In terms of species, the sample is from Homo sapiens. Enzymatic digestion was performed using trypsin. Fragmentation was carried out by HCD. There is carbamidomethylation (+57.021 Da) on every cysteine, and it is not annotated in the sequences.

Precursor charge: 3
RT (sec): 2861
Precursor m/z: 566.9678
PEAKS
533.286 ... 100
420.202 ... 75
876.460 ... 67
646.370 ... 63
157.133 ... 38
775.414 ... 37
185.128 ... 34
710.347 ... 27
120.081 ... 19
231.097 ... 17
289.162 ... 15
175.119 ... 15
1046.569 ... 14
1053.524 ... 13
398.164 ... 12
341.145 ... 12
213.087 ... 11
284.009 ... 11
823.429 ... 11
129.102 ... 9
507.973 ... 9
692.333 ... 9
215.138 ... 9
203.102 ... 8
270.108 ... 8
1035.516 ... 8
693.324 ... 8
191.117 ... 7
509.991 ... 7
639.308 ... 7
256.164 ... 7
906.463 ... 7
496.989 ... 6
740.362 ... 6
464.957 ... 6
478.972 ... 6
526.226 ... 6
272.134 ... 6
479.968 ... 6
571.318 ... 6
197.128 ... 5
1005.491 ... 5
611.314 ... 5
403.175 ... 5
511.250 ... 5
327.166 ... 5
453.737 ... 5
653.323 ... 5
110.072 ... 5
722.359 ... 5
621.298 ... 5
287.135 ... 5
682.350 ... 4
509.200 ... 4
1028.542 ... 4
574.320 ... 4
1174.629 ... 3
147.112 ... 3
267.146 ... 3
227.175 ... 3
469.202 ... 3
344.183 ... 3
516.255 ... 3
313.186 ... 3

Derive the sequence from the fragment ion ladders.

Precursor record: m/z 566.9678 | charge 3+ | neutral mass 1697.882 Da.

y ladder from the C-terminus, baseline water + proton = 19.018:
y1 175.119: +156.101 = R
y2 289.162: +114.043 = N
y3 420.202: +131.040 = M
y4 533.286: +113.084 = L/I
y5 646.370: +113.084 = L/I
y6 775.414: +129.044 = E
y7 876.460: +101.046 = T
y9 1046.569: +170.109 = a gap that may be A + V, or G + L/I (this step gives no order)
y10 1174.629: +128.060 = Q
Subtracting the last y ion from MH+: 524.26 = a gap, not read here

b series | from N-terminus | start H+ (1.007):
b2 185.128: +184.121 = a gap that may be A + L/I (this step gives no order)
b3 256.164: +71.036 = A
b4 313.186: +57.022 = G
b? 653.323: +340.137 = a gap, not read here
b? 710.347: +57.024 = G
b? 823.429: +113.082 = L/I
b? 1053.524: +230.095 = a gap that may be E + T, or M + V (this step gives no order)

Between the cleavages of b 313.186 and y 1174.629, by the precursor mass: 212.08 = a gap that may be D + P (this step gives no order)

Result: {184.121}AG{212.08}QGLTELLMNR, incomplete where a mass is shown. Leu and Ile weigh the same, so both are written L.

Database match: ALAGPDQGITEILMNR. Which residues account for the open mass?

184.121 = AL (calculated 184.121)
212.08 = PD (calculated 212.080)
Total: 1697.877 Da calculated, 1697.882 Da from the precursor.

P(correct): 99%
Labelled peaks: 157.133 is a2; 175.119 is y1; 185.128 is b2; 197.128 is internal IT-H2O; 203.102 is internal TE-CO; 213.087 is internal PD; 215.138 is internal IT; 227.175 is internal IL; 231.097 is internal TE; 256.164 is b3; 267.146 is y4²⁺; 270.108 is internal GPD; 272.134 is y2-NH3; 289.162 is y2; 313.186 is b4; 341.145 is internal PDQ; 344.183 is internal ITE; 398.164 is internal GPDQ; 403.175 is y3-NH3; 420.202 is y3; 511.250 is internal PDQGI; 516.255 is y4-NH3; 533.286 is y4; 646.370 is y5; 653.323 is b7; 682.350 is a8; 692.333 is b8-H2O; 693.324 is b8-NH3; 710.347 is b8; 722.359 is y13²⁺; 775.414 is y6; 823.429 is b9; 876.460 is y7; 906.463 is b10-H2O; 1028.542 is y9-H2O; 1035.516 is b11-H2O; 1046.569 is y9; 1053.524 is b11; 1174.629 is y10